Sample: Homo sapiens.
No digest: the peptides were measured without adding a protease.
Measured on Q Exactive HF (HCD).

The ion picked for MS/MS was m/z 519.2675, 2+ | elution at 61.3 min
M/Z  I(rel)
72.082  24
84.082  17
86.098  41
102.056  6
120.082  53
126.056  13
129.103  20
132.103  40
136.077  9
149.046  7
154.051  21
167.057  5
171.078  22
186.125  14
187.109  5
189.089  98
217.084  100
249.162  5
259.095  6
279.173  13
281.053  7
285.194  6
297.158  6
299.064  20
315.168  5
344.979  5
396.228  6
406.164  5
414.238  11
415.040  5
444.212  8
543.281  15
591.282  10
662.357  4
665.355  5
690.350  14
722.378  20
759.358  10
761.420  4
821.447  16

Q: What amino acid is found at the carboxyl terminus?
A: Leucine or isoleucine (L/I).

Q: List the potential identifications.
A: SEVGKEEFL
Assignment confidence: very strong, 99%
Could also be: nothing close

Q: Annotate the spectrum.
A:
b2	217.084
a2	189.089
Imm-F	120.082
Imm-L/I	86.098
y1	132.103
Imm-V	72.082
y6	722.378
Imm-K-NH3	84.082
y7	821.447
int GK	186.125
y2	279.173
int EVGK	414.238
b7	759.358
int GKEE	444.212
int VGK	285.194
Imm-E	102.056
int GKE-H2O	297.158
int EE	259.095
int GKE	315.168
int EEF	406.164
y5	665.355